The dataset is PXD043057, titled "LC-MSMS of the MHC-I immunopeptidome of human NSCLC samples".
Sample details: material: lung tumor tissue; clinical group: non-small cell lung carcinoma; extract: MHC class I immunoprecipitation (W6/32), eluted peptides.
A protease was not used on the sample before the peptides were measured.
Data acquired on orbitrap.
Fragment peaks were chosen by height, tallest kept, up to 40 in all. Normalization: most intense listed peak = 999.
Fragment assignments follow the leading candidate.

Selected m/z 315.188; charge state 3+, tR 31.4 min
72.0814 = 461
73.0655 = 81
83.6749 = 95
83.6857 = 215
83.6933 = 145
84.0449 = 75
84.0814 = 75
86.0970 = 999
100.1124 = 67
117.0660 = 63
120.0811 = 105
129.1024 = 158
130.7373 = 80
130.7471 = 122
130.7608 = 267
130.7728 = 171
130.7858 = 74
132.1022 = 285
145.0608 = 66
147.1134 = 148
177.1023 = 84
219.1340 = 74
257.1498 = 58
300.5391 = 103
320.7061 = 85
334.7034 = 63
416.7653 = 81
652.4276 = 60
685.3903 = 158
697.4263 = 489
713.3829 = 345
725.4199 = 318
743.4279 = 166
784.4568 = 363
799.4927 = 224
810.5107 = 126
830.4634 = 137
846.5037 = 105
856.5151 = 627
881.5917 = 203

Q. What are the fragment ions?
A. 132.1022 is y1, 652.4276 is y5, 799.4927 is y6, 856.5151 is y7, 145.0608 is b2, 713.3829 is b6, 117.0660 is a2, 685.3903 is a6, 72.0814 is imm V, 84.0814 is imm K-NH3, 86.0970 is imm L/I, 120.0811 is imm F

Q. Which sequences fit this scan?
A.
1. SGFKRHVI | 98%

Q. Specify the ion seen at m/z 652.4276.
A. The signal at m/z 652.4276 is annotated y5: the last 5 residues (KRHVI), charge 1+.